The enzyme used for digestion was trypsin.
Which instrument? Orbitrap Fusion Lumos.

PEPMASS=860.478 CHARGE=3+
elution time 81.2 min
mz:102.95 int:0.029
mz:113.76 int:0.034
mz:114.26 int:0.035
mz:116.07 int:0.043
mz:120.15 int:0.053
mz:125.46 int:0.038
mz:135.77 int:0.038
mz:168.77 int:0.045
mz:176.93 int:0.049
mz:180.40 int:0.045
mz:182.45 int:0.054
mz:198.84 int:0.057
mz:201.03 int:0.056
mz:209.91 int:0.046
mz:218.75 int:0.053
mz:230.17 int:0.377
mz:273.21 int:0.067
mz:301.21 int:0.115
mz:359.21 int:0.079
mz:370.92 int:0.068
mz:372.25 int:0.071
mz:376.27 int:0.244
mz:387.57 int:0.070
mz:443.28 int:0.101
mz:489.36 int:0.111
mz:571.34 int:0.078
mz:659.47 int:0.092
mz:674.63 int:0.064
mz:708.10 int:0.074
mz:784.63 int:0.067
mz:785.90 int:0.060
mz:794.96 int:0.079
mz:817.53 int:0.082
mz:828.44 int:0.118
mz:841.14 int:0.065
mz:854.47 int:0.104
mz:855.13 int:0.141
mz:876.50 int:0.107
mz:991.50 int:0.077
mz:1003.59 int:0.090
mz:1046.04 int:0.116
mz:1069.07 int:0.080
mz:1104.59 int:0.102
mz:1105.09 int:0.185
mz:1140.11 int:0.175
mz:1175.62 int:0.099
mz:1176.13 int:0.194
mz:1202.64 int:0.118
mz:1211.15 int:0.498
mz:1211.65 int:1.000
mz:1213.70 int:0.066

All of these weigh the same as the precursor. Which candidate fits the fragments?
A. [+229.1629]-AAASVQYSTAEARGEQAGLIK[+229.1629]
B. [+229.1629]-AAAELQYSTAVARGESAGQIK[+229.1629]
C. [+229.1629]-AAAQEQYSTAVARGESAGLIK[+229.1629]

(C)

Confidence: confident, 99%
Annotated peaks: 230.17 -> cleaved tag, 376.27 -> y1, 1105.09 -> y19 2+ isotope, 1140.11 -> y20 2+, 828.44 -> b6, 1046.04 -> b19 2+, 301.21 -> b1, 489.36 -> y2, 876.50 -> y15 2+, 854.47 -> p-H2O 3+, 1104.59 -> y19 2+, 443.28 -> b3, 659.47 -> y4, 1003.59 -> y8, 817.53 -> y6, 1069.07 -> y18 2+, 794.96 -> y14 2+, 571.34 -> b4, 991.50 -> b7, 372.25 -> b2, 273.21 -> a1, 1213.70 -> y10-NH3